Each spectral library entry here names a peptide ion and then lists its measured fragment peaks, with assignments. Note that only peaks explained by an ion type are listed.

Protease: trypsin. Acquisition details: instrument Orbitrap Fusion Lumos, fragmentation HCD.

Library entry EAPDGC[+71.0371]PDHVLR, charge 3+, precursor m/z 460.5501
BEGIN PEAKS
MZ 173.092 | ab 35 | ion a2
MZ 175.118 | ab 16 | ion y1
MZ 183.076 | ab 13 | ion b2-H2O
MZ 185.092 | ab 17 | ion int(PD-CO)
MZ 201.087 | ab 7 | ion b2
MZ 204.080 | ab 10 | ion int(GC[+71.0371]-CO)
MZ 213.086 | ab 25 | ion int(PD)
MZ 232.075 | ab 7 | ion int(GC[+71.0371])
MZ 262.668 | ab 14 | ion y4²⁺
MZ 270.108 | ab 8 | ion int(PDG)
MZ 288.203 | ab 13 | ion y2
MZ 347.101 | ab 12 | ion int(DGC[+71.0371])
MZ 359.703 | ab 5 | ion y6-H2O²⁺
MZ 368.708 | ab 31 | ion y6²⁺
MZ 387.271 | ab 14 | ion y3
MZ 393.857 | ab 78 | ion y10³⁺
MZ 444.154 | ab 14 | ion int(PDGC[+71.0371])
MZ 447.222 | ab 5 | ion y7-NH3²⁺
MZ 455.731 | ab 8 | ion y7²⁺
MZ 484.242 | ab 31 | ion y8²⁺
MZ 524.330 | ab 34 | ion y4
MZ 532.750 | ab 6 | ion y9-H2O²⁺
MZ 533.248 | ab 6 | ion y9-NH3²⁺
MZ 541.755 | ab 46 | ion y9²⁺
MZ 581.279 | ab 4 | ion y10-H2O²⁺
MZ 590.282 | ab 28 | ion y10²⁺
MZ 639.358 | ab 9 | ion y5
MZ 718.400 | ab 4 | ion y6-H2O
MZ 736.409 | ab 100 | ion y6
MZ 967.474 | ab 10 | ion y8
MZ 1082.504 | ab 13 | ion y9
END PEAKS
Probability correct: 0.90